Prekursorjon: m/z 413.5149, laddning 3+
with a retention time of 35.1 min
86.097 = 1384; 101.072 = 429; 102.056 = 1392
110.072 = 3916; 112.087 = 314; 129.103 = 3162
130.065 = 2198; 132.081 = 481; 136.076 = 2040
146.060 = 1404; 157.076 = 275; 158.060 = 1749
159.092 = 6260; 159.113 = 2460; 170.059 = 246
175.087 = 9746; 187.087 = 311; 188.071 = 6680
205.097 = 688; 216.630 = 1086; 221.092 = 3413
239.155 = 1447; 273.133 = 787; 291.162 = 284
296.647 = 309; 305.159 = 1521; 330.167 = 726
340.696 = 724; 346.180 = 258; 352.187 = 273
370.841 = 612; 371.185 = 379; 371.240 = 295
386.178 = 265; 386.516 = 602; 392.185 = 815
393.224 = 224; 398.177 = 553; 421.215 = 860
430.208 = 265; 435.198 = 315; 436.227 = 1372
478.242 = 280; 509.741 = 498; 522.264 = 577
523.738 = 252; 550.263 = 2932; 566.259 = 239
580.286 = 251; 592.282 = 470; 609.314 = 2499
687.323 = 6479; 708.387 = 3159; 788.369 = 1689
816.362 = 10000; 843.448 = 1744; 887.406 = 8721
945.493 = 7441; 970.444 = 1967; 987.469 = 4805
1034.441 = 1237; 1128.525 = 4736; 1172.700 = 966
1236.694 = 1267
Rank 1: RTYEHEAM[Oxidation]W
Chance of being right: 0.99
Theoretical neutral mass: 1237.5186 Da | Error: +3.4 ppm | Cleavages seen: 6 of 8 | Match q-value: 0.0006 | Source protein: Serine-protein kinase ATM (ATM, Q13315) | Location: 2034-2042 | Protein's organism: Homo sapiens | Precursor neutral mass: 1237.523 Da | Residues the ladder does not order: R1-Y3
Ions assigned: immonium E 102.06 | immonium H 110.07 | immonium R-NH3 112.09 | immonium Y 136.08 | immonium W 159.09 | y1-H2O 187.09 | y1 205.10 | a3 393.22 | b3 421.22 | b7-H2O^2 435.20 | a4 522.26 | b4 550.26 | b5 687.32 | a6 788.37 | b6 816.36 | b7 887.41 | b8-CH4SO 970.44 | b8 1034.44

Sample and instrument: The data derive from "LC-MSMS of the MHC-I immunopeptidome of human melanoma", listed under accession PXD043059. The origin of the sample is Homo sapiens. The sample: extract: MHC class I immunoprecipitated peptides. The peptides under study were measured in the absence of a protease digestion step. The instrument in this experiment was orbitrap.